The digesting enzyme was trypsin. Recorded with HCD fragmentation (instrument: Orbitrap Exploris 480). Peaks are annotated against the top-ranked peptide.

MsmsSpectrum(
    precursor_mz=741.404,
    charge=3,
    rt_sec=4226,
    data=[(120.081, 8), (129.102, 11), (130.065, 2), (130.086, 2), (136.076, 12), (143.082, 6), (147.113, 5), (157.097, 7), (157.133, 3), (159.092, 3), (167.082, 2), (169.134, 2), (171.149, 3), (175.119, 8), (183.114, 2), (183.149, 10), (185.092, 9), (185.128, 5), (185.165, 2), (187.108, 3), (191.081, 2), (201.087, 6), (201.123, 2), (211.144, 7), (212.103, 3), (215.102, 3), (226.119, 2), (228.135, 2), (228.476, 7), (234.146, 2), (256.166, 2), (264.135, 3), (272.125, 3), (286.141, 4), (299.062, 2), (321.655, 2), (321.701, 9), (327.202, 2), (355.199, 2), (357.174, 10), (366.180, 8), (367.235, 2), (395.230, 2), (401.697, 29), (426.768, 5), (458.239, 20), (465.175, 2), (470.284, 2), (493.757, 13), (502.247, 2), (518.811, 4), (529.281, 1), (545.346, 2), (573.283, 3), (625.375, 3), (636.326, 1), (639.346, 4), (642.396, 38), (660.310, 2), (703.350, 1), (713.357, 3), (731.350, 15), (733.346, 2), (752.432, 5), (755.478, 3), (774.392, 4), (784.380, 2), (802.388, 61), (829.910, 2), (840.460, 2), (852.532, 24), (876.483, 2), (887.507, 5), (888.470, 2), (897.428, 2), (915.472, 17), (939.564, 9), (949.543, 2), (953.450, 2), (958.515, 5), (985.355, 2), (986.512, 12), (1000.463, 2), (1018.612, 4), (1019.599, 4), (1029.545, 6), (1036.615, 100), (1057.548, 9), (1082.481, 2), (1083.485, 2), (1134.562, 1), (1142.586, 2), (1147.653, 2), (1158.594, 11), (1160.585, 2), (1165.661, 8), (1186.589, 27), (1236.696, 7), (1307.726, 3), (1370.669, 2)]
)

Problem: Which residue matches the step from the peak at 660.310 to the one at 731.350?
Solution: They sit 71.040 apart, and that matches alanine (A) (residue mass 71.037).

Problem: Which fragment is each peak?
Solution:
143.082,int. AA
157.097,int. PS-CO
157.133,int. AL-CO
167.082,int. PS-H2O
175.119,y1
183.114,int. SL-H2O
183.149,int. PL-CO
185.092,int. PS
185.128,int. AL
187.108,int. DV-CO
201.087,int. AE
201.123,int. SL
211.144,int. PL
215.102,int. DV
256.166,int. AAL
272.125,int. AAE
321.655,b6-H2O++
321.701,y6++
327.202,int. AALA
355.199,int. LPGS
357.174,b7-H2O++
366.180,b7++
395.230,int. PSPL
401.697,b8++
426.768,y8++
458.239,b9++
470.284,y9++
493.757,b10++
502.247,b4
518.811,y10++
529.281,b11++
545.346,y5
573.283,b5
642.396,y6
660.310,b6
731.350,b7
755.478,y7
774.392,a8
784.380,b8-H2O
802.388,b8
852.532,y8
915.472,b9
939.564,y9
958.515,a10
986.512,b10
1018.612,y10-H2O
1019.599,y10-NH3
1029.545,a11
1036.615,y10
1057.548,b11
1147.653,y11-H2O
1158.594,a12
1165.661,y11
1186.589,b12
1236.696,y12
1307.726,y13
1370.669,b14

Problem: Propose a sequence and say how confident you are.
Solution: RDVMASAALAAEPSPLPGSLIR - 99%